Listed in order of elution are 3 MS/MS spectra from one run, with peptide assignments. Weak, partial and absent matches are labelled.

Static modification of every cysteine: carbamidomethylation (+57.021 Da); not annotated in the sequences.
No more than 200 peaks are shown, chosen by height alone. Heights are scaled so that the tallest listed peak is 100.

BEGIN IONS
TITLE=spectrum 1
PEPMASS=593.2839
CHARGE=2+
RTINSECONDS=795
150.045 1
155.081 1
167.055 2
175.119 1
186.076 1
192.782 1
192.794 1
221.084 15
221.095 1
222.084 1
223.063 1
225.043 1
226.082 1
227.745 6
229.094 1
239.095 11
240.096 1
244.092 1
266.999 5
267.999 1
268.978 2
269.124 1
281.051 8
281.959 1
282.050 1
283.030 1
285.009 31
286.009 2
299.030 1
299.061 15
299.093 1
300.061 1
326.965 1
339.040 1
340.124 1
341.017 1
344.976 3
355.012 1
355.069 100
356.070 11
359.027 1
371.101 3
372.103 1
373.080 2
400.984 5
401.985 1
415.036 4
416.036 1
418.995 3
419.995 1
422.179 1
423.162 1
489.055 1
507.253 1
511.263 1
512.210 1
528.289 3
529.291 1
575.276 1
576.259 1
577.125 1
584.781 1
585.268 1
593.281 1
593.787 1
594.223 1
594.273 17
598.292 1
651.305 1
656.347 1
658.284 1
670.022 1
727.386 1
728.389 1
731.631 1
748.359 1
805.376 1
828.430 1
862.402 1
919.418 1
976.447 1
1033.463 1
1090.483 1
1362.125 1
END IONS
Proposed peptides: {"ENNTAQPQQR": "60%"}
Measured neutral mass: 1184.553 Da
Peak assignments: 175.119 [y1] | 226.082 [b2-18] | 244.092 [b2] | 340.124 [b3-18] | 511.263 [y4-17] | 512.210 [b5-18] | 528.289 [y4] | 529.291 [y4 13C] | 584.781 [p-17^2] | 593.281 [p^2] | 593.787 [p^2 13C] | 656.347 [y5] | 658.284 [b6] | 727.386 [y6] | 728.389 [y6 13C] | 828.430 [y7]

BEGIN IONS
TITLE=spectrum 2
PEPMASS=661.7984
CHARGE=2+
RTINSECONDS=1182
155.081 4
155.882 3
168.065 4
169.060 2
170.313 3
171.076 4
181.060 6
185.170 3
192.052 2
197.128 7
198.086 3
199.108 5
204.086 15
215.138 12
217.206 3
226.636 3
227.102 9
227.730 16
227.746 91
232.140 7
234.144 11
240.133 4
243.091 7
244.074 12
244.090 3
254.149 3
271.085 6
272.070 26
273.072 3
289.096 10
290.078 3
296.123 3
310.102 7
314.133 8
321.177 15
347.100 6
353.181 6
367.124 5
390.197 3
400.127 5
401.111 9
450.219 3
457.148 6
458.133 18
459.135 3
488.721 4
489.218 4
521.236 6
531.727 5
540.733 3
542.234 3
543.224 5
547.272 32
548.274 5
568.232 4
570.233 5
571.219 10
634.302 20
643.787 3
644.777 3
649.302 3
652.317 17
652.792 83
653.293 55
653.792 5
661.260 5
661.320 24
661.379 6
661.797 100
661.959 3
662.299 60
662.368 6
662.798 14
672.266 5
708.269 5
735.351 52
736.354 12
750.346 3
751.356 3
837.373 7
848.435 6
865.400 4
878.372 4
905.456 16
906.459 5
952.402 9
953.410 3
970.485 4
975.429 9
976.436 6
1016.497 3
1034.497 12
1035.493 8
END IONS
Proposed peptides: {"QCEGITSPESSK": "99%"}
Formula: C52H87N15O23S
Theoretical neutral mass: 1321.5820 Da
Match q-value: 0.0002
Measured neutral mass: 1321.582 Da
Residues whose order the peaks leave open: Q1-C2, S11-K12
Peak assignments: 197.128 [internal IT-18] | 199.108 [internal PE-28] | 215.138 [internal IT] | 227.102 [internal PE] | 234.144 [y2] | 271.085 [b2-18] | 272.070 [b2-17] | 273.072 [b2-17 13C] | 289.096 [b2] | 290.078 [internal CE] | 296.123 [internal SPE-18] | 314.133 [internal SPE] | 321.177 [y3] | 347.100 [internal CEG] | 400.127 [b3-18] | 401.111 [b3-17] | 450.219 [y4] | 457.148 [b4-18] | 458.133 [b4-17] | 459.135 [b4-17 13C] | 547.272 [y5] | 548.274 [y5 13C] | 570.233 [b5-18] | 571.219 [b5-17] | 634.302 [y6] | 652.792 [p-18^2] | 653.293 [p-18^2 13C] | 653.792 [p-18^2 13C2] | 661.797 [p^2] | 662.299 [p^2 13C] | 662.798 [p^2 13C2] | 672.266 [b6-17] | 735.351 [y7] | 736.354 [y7 13C] | 848.435 [y8] | 905.456 [y9] | 906.459 [y9 13C] | 1016.497 [y10-18] | 1034.497 [y10] | 1035.493 [y10 13C]

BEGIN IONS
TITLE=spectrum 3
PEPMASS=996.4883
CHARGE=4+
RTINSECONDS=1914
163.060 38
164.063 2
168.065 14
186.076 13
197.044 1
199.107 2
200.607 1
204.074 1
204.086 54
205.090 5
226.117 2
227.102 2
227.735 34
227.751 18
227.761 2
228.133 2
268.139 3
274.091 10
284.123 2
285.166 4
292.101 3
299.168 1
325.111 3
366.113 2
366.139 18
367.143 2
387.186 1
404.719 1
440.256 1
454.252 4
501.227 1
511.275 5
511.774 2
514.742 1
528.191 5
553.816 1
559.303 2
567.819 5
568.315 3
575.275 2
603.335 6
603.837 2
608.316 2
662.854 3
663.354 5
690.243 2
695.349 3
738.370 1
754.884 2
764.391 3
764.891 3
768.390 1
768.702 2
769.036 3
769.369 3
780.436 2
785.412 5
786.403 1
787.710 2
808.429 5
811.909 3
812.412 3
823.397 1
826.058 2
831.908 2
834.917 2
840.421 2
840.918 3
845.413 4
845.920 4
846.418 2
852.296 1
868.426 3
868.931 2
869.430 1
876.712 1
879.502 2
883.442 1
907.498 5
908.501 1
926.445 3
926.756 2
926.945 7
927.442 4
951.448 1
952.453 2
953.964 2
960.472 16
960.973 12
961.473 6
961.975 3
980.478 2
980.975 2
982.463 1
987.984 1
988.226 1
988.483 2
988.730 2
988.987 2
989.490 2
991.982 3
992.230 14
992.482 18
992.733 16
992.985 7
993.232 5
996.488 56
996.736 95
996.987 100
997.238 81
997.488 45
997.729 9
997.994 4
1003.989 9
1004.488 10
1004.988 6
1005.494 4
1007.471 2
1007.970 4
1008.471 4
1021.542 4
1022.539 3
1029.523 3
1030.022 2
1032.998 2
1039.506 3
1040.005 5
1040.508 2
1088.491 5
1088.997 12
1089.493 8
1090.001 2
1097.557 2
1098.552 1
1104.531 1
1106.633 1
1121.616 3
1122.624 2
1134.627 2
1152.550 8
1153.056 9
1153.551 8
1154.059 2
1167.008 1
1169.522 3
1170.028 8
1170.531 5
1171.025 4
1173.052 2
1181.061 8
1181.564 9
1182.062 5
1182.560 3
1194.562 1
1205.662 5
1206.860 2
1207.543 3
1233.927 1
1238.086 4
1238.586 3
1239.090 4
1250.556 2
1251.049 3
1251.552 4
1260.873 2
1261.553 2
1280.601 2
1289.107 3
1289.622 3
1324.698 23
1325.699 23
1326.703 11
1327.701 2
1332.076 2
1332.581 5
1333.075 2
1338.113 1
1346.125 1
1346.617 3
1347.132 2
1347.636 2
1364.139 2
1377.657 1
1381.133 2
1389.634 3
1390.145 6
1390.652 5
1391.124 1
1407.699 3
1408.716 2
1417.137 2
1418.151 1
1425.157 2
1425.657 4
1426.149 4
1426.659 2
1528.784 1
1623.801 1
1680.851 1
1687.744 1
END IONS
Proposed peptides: {"QRPPESLVNLASDTNGPEASPSPCRPQPQSPLGNQEK": "99%"}
Formula: C166H268N52O60S
Theoretical neutral mass: 3981.9239 Da
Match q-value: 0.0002
Measured neutral mass: 3981.924 Da
Residues whose order the peaks leave open: Q1-R2, P3-E5, D13-T14, P17-E18, P21-S22, P23-Q27, P28-S30, P31-L32, G33-K37
Peak assignments: 268.139 [b2-17] | 284.123 [internal GPE] | 285.166 [b2] | 299.168 [internal NLA] | 387.186 [y3-17] | 404.719 [b7^2] | 454.252 [b8^2] | 501.227 [y4-17] | 511.275 [b9^2] | 511.774 [b9^2 13C] | 559.303 [b10-17^2] | 567.819 [b10^2] | 575.275 [y5] | 603.335 [b11^2] | 603.837 [b11^2 13C] | 608.316 [b5] | 695.349 [b6] | 754.884 [b14^2] | 768.390 [y7-17] | 768.702 [y21^3] | 769.036 [y21^3 13C] | 769.369 [y21^3 13C2] | 780.436 [a7] | 785.412 [y7] | 787.710 [y22^3] | 808.429 [b7] | 811.909 [b15^2] | 812.412 [b15^2 13C] | 831.908 [b16-17^2] | 840.421 [b16^2] | 840.918 [b16^2 13C] | 868.426 [y15^2] | 868.931 [y15^2 13C] | 869.430 [y15^2 13C2] | 879.502 [a8] | 907.498 [b8] | 908.501 [b8 13C] | 926.756 [y26^3] | 960.472 [y17^2] | 960.973 [y17^2 13C] | 961.473 [y17^2 13C2] | 961.975 [y17^2 13C3] | 980.478 [b19-17^2] | 980.975 [b19-17^2 13C] | 988.987 [b19^2] | 989.490 [b19^2 13C] | 991.982 [p-18^4] | 992.230 [p-17^4] | 992.482 [p-17^4 13C] | 992.733 [p-17^4 13C2] | 992.985 [p-17^4 13C3] | 996.488 [p^4] | 996.736 [p^4 13C] | 996.987 [p^4 13C2] | 997.238 [p^4 13C3] | 1003.989 [y18^2] | 1004.488 [y18^2 13C] | 1004.988 [y18^2 13C2] | 1005.494 [y18^2 13C3] | 1021.542 [b9] | 1022.539 [b9 13C] | 1039.506 [y19^2] | 1040.005 [y19^2 13C] | 1040.508 [y19^2 13C2] | 1097.557 [y10] | 1098.552 [y10 13C] | 1106.633 [a10] | 1134.627 [b10] | 1152.550 [y21^2] | 1153.056 [y21^2 13C] | 1153.551 [y21^2 13C2] | 1154.059 [y21^2 13C3] | 1181.061 [y22^2] | 1181.564 [y22^2 13C] | 1182.062 [y22^2 13C2] | 1182.560 [y22^2 13C3] | 1205.662 [b11] | 1238.086 [y23^2] | 1238.586 [y23^2 13C] | 1239.090 [y23^2 13C2] | 1346.125 [y25^2] | 1346.617 [y25^2 13C] | 1381.133 [y26-17^2] | 1389.634 [y26^2] | 1390.145 [y26^2 13C] | 1390.652 [y26^2 13C2] | 1425.157 [y27^2] | 1425.657 [y27^2 13C] | 1426.149 [y27^2 13C2] | 1426.659 [y27^2 13C3]

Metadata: The proteins were cleaved with trypsin. Fragmented by HCD.